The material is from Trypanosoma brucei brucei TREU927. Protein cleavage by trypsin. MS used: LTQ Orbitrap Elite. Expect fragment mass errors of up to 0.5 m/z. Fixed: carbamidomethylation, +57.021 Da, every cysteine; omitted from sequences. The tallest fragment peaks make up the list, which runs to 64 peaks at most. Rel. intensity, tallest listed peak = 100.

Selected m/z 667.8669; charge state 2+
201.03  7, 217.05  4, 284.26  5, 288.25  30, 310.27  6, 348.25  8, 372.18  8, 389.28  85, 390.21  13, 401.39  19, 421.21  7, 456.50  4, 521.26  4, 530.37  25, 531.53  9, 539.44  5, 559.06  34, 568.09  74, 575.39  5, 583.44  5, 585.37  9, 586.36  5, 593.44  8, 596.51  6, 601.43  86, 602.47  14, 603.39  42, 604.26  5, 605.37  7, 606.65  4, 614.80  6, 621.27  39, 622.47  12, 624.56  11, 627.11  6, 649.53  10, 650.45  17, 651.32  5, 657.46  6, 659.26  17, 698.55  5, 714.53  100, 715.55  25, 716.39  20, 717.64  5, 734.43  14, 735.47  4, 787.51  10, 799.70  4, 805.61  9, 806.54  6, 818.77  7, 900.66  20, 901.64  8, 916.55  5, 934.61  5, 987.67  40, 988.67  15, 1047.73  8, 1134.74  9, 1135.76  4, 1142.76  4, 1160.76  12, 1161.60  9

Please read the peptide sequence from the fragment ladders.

The 2+ precursor ion, m/z 667.8669, has neutral mass 1333.719 Da.

The y ladder begins at 19.018 (water plus a proton) and is read from the C-terminus:
y2 288.25: +269.23 = tentatively L/I + R, order unknown
y3 401.39: +113.14 = L/I
y4 530.37: +128.98 = E
y5 601.43: +71.06 = A
y6 714.53: +113.10 = L/I
y7 900.66: +186.13 = W
y8 987.67: +87.01 = S
y9 1134.74: +147.07 = a gap consistent with F, or M(+15.99)
Beyond the last y ion, up to the whole peptide (MH+): 199.99 = tentatively A + E, or L/I + S, or T + V, order unknown

Reading the b ions from the N-terminus, with a proton (1.007) as the start:
b 348.25: +347.24 = residues not identified by this step
b 621.27: +273.02 = tentatively C(+57.02) + L/I, or S + W, order unknown
b 734.43: +113.16 = L/I
b 934.61: +200.18 = tentatively A + E, or L/I + S, or T + V, order unknown
b 1047.73: +113.12 = L/I
b 1160.76: +113.03 = L/I
Remaining mass between the last b ion and MH+ - H2O: 155.96 = R

That gives [gap 199.99][gap 147.07]SWLAELLR; these steps do not settle the rest. L is written for L/I.

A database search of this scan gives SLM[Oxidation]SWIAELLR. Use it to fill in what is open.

SL weighs 200.116, for the gap of 199.99.
M[Oxidation] weighs 147.035, for the gap of 147.07.
The peptide's calculated mass is 1333.706 Da.

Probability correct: 0.90
Annotation: 288.25 (y2) | 401.39 (y3) | 530.37 (y4) | 601.43 (y5) | 714.53 (y6) | 900.66 (y7) | 987.67 (y8) | 1134.74 (y9) | 568.09 (y9++) | 624.56 (y10++) | 348.25 (b3) | 621.27 (b5) | 734.43 (b6) | 934.61 (b8) | 1047.73 (b9) | 1160.76 (b10) | 583.44 (y5-H2O) | 559.06 (y9-H2O++) | 603.39 (b5-H2O) | 787.51 (b7-H2O) | 916.55 (b8-H2O) | 1142.76 (b10-H2O) | 659.26 (parent-H2O++) | 531.53 (y4 M+1) | 602.47 (y5 M+1) | 604.26 (b5-H2O M+1) | 622.47 (b5 M+1) | 715.55 (y6 M+1) | 735.47 (b6 M+1) | 901.64 (y7 M+1) | 988.67 (y8 M+1) | 1135.76 (y9 M+1) | 1161.60 (b10 M+1)